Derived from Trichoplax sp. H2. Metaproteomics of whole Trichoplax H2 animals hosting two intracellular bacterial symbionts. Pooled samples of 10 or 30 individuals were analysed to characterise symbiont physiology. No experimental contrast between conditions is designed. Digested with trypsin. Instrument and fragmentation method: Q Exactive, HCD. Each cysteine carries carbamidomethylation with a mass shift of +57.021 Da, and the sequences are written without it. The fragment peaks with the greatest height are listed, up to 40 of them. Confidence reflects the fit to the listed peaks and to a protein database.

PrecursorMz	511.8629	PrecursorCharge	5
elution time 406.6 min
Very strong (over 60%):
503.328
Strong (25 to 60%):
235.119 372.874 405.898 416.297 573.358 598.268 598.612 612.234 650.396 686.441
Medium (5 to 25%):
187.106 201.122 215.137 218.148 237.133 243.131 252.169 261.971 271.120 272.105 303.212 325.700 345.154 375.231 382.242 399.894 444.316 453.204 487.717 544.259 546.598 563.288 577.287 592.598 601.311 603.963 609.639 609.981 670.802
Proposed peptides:
1) CKQALQPHFDDVHTDIFSLRK - almost certain, 99%
Modifications: only the fixed ones
Monoisotopic mass: 2554.2751 Da
Matched intensity: 59%
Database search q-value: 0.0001
Protein: Glutathione transferase (TRIADDRAFT_59202, B3S555)
Measured neutral mass: 2554.278 Da
Stretches of unproven order: C1-L5, H8-D11, H13-D15, R20-K21
Marked peaks:
internal SL 201.122
internal PH 235.119
internal VH 237.133
y_4 2+ 252.169
b_2-H2O 271.120
b_2-NH3 272.105
y_2 303.212
y_5 2+ 325.700
y_9 3+ 372.874
y_6 2+ 382.242
y_10 3+ 405.898
y_3 416.297
internal DVHT 453.204
y_4 503.328
y_14 3+ 577.287
b_15 3+ 598.268
b_5 601.311
y_15 3+ 609.639
internal PHFDD 612.234
y_5 650.396
b_11 2+ 670.802